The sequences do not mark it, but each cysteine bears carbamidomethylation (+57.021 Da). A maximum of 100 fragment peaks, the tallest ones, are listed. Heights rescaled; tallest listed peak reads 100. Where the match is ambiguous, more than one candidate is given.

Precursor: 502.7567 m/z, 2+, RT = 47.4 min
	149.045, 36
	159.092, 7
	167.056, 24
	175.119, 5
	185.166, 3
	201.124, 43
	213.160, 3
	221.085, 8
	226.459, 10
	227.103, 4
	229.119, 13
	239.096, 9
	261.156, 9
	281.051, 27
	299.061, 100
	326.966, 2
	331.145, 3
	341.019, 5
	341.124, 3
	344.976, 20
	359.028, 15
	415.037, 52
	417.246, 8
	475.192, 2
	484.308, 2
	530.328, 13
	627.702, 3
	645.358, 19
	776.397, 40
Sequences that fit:
  DIMDLLER (prob. 99%)
Modifications: none; Elemental formula: C42H73N11O15S; Mass error: -2.0 ppm; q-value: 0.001; Precursor neutral mass: 1003.499 Da
Interpreted peaks: 175.119 is y1; 201.124 is a2; 229.119 is b2; 417.246 is y3; 530.328 is y4; 645.358 is y5; 776.397 is y6

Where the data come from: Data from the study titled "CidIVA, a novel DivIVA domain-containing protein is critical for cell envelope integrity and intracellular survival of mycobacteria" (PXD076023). Sample details: organism: Mycobacterium smegmatis; material: cell lysate immunoprecipitate; treatment: anti-FLAG pull-down; time: 12 h growth. Protein cleavage by trypsin. Data were collected with HCD fragmentation on orbitrap.